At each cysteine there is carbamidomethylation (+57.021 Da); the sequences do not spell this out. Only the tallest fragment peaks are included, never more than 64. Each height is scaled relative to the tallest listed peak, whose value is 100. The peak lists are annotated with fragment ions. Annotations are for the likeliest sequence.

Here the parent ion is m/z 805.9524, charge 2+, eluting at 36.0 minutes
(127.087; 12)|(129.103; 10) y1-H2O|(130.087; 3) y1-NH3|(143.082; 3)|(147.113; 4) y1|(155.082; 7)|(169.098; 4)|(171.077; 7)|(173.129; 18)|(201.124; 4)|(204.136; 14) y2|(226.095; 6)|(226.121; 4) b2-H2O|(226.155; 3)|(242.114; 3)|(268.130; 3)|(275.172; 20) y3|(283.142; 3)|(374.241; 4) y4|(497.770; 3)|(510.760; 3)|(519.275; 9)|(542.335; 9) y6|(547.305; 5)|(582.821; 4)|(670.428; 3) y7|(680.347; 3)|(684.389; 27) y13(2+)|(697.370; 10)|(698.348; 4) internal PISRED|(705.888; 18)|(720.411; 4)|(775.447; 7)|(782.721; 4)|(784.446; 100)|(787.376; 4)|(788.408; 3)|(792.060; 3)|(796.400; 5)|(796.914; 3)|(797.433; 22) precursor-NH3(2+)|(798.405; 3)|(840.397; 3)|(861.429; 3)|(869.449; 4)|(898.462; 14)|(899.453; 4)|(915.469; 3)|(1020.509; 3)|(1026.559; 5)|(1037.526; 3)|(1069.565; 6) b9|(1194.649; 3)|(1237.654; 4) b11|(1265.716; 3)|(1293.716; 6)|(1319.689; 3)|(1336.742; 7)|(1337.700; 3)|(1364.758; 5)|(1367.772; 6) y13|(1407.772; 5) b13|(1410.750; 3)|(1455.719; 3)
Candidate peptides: {"[Carbamyl]-SIPISREDKPAVAGK": "50%", "SIPISREDK[Carbamyl]PAVAGK": "35%"}
Precursor neutral mass: 1609.890 Da

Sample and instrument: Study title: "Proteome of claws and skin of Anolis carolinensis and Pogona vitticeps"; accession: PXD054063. Species in the dataset: Anolis carolinensis and Pogona vitticeps. Conditions of this sample: material: back skin. The protease here was trypsin. Instrument = Orbitrap Exploris 480; fragmentation = HCD.